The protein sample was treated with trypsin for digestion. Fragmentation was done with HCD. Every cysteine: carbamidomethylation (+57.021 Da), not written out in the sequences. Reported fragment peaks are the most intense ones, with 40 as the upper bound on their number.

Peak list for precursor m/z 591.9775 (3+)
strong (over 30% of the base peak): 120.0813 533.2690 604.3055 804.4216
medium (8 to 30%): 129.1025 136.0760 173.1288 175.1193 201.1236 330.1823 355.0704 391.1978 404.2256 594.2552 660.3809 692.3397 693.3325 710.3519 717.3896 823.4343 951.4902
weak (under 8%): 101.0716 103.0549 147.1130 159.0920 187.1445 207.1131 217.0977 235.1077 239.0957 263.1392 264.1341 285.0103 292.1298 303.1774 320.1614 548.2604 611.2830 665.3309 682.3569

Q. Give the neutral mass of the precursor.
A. Taking the proton mass 1.00728 off the m/z and then multiplying by 3 gives 1772.911 Da.

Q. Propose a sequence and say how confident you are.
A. QYVYGVLFSLAETQR (99%)

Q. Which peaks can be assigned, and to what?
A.
| m/z | ion |
|---|---|
| 175.1193 | y(1) |
| 303.1774 | y(2) |
| 404.2256 | y(3) |
| 533.2690 | y(4) |
| 604.3055 | y(5) |
| 717.3896 | y(6) |
| 804.4216 | y(7) |
| 951.4902 | y(8) |
| 292.1298 | b(2) |
| 391.1978 | b(3) |
| 611.2830 | b(5) |
| 710.3519 | b(6) |
| 823.4343 | b(7) |
| 594.2552 | b(5)-17 |
| 692.3397 | b(6)-18 |
| 101.0716 | a(1) |
| 264.1341 | a(2) |
| 682.3569 | a(6) |
| 173.1288 | int(SL-28) |
| 201.1236 | int(SL) |
| 207.1131 | int(FS-28) |
| 217.0977 | int(FS-18) |
| 235.1077 | int(FS) |
| 263.1392 | int(YV) |
| 320.1614 | int(VYG) |
| 120.0813 | imm. F |
| 136.0760 | imm. Y |

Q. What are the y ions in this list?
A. y1, y2, y3, y4, y5, y6, y7 and y8.

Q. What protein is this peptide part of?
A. Constitutive coactivator of PPAR-gamma-like protein 2 (FAM120C, Q9NX05), residues 659 to 673.